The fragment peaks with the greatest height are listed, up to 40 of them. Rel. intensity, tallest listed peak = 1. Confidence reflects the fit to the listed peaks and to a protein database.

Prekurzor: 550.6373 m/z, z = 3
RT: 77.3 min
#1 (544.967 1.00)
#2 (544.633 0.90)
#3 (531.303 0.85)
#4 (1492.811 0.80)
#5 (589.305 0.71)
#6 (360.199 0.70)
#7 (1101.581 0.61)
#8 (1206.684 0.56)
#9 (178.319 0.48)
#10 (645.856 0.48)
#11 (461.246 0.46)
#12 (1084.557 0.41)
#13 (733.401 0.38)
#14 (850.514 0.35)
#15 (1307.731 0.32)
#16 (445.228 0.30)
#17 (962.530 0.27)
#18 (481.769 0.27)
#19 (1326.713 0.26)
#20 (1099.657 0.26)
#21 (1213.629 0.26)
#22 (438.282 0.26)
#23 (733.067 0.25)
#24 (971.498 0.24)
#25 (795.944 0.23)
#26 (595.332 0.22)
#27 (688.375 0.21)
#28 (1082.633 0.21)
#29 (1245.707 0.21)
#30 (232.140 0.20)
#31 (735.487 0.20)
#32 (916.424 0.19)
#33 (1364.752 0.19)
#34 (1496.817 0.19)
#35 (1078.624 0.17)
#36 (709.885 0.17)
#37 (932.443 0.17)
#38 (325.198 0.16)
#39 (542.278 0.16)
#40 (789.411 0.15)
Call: HGILLIADEVQTGAGR
Certainty: high
Chemical formula: C71H120N22O23
Calculated mass: 1648.8897 Da
Intensity explained: 75%
Backbone bonds with an ion: 12 of 15
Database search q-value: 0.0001
Precursor neutral mass: 1648.890 Da
Stretches of unproven order: G2-I3, L5-A7
Marked peaks: 544.967: parent-NH3+++; 544.633: parent-H2O+++; 531.303: b10++; 1492.811: c15+; 589.305: y6+; 360.199: y4+; 1206.684: c11+; 645.856: b12++; 461.246: y5+; 850.514: c8+; 1307.731: c12+; 445.228: z5+; 962.530: b9+; 481.769: b9++; 1326.713: z13+; 1213.629: z12+; 438.282: c4+; 595.332: b11++; 688.375: y7+; 232.140: y2+; 735.487: c7+; 916.424: z9+; 1364.752: c13+; 1496.817: z15+; 1078.624: c10+; 709.885: b14++; 932.443: y9+; 325.198: c3+

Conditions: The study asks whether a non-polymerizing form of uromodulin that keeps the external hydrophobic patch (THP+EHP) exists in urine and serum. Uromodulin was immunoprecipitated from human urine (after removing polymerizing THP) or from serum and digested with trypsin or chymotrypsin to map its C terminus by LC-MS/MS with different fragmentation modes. Digestion protease: trypsin. Fragmentation | EThcD.